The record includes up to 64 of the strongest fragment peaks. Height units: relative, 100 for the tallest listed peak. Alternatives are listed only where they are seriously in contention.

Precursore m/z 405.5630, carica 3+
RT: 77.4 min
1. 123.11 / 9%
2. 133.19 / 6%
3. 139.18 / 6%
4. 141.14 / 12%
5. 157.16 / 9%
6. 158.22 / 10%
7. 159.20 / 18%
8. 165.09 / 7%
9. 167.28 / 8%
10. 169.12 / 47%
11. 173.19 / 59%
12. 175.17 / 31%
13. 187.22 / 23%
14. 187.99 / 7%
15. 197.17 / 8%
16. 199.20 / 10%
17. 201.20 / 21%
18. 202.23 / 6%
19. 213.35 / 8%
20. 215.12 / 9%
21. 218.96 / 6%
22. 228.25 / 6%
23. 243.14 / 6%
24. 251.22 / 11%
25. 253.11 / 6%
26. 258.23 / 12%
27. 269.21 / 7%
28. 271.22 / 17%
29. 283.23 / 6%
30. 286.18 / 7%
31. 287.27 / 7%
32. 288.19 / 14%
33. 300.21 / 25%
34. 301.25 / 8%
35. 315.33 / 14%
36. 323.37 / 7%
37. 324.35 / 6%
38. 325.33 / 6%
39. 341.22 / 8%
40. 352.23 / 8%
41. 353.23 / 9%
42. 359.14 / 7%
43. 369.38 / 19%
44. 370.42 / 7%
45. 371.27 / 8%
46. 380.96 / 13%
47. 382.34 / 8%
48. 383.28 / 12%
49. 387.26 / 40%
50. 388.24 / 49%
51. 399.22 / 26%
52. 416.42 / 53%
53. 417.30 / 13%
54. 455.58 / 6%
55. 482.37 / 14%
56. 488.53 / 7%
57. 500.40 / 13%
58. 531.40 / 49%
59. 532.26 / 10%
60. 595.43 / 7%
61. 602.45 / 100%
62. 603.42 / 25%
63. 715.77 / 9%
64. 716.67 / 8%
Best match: TVGELLADQLR
P(correct): 99%
Modified residues: none
Formula: C52H91N15O18
Theoretical neutral mass: 1213.6667 Da
Intensity explained: 48%
Bond coverage: 9 of 10
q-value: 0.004
Taxon: Deinococcus radiodurans
Residues whose order the peaks leave open: T1-V2
Peak annotations:
ion	m/z
y5	602.45
a2	173.19
y3	416.42
y4	531.40
b4	387.26
y1	175.17
y5 iso1	603.42
b2	201.20
y2-NH3	271.22
b5-H2O	482.37
y2	288.19
y3 iso1	417.30
b5	500.40
b3	258.23
y4 iso1	532.26
y1-H2O	157.16
b6-H2O	595.43

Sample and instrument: The sample was prepared from Deinococcus radiodurans R1 = ATCC 13939 = DSM 20539. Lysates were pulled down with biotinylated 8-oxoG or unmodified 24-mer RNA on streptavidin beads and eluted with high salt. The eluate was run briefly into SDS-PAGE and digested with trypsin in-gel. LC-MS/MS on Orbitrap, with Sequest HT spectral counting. Sample conditions: strain: R1 (ATCC 13939); material: whole-cell lysate; genotype: wild type; treatment: 8-oxoG-modified RNA bait; medium: TGY; time: harvested at OD600 0.8; extract: RNA affinity pull-down eluate. The sample was digested using trypsin. Dissociation method: HCD. Fragment masses are of low resolution, good to about 0.5 m/z.